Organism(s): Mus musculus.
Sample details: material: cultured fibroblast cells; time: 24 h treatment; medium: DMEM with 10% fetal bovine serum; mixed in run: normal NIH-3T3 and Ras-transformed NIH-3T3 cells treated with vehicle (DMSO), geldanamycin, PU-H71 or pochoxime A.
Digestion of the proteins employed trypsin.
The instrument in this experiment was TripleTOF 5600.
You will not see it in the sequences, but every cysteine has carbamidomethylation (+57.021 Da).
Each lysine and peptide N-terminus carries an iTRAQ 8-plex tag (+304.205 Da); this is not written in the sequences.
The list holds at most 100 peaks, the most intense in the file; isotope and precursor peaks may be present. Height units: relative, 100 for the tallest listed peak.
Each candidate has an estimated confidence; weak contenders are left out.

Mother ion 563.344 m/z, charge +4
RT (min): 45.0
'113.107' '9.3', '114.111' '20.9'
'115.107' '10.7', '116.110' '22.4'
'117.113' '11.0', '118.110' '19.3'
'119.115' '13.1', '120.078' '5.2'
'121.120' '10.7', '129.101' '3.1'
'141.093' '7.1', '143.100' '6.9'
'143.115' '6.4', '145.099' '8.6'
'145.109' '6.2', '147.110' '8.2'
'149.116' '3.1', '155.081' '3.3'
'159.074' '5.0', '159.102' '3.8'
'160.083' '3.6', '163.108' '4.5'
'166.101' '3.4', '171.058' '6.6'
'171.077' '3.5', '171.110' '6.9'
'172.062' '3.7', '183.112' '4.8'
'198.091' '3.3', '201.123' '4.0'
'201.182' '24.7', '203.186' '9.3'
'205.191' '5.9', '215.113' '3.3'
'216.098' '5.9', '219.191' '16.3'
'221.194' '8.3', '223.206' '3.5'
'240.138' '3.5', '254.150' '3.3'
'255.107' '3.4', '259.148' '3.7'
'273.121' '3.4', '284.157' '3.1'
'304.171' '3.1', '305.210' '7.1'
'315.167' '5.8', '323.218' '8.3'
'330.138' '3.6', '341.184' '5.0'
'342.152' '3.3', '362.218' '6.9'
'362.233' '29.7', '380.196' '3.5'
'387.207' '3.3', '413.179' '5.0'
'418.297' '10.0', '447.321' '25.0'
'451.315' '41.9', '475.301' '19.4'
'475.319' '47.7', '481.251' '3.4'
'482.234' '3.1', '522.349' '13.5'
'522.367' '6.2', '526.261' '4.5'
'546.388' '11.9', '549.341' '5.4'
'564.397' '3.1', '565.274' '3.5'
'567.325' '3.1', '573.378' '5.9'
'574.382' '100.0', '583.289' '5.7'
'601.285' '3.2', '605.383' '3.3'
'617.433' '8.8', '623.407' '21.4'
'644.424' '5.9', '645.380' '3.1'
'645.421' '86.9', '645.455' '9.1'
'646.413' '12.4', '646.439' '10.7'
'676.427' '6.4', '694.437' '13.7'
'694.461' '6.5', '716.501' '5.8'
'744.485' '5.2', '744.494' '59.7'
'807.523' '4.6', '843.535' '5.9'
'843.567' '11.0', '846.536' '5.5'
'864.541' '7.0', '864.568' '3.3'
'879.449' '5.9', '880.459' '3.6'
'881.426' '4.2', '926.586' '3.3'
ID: GLVAVVTGGASGLGLATAK
Probability: 0.99
Alternatives: none in contention
Calculated monoisotopic mass: 2249.3568 Da
Cleavages seen: 12 of 18
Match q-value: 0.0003
Protein: 3-hydroxyacyl-CoA dehydrogenase type-2 (Hsd17b10, A2AFQ2)
Organism: Mus musculus
Measured neutral mass: 2249.347 Da
Residues whose order the peaks leave open: T7-L13
Fragment matches: reporter (113.107); reporter (114.111); reporter (115.107); reporter (116.110); reporter (117.113); reporter (118.110); reporter (119.115); reporter (121.120); int. TG (159.074); int. VA (171.110); int. VT-H2O (183.112); int. VT (201.123); int. TGG (216.098); int. GGAS (273.121); cleaved tag (305.210); int. VTGG (315.167); b1 (362.233); a2 (447.321); y1 (451.315); b2 (475.319); y2 (522.349); a3 (546.388); b3 (574.382); y3-H2O (605.383); y3 (623.407); y12-NH3^2 (645.380); b4 (645.421); y4-H2O (676.427); y4 (694.437); b5 (744.494); y5 (807.523); b6 (843.567); y6-H2O (846.536); y6 (864.541); b7-H2O (926.586)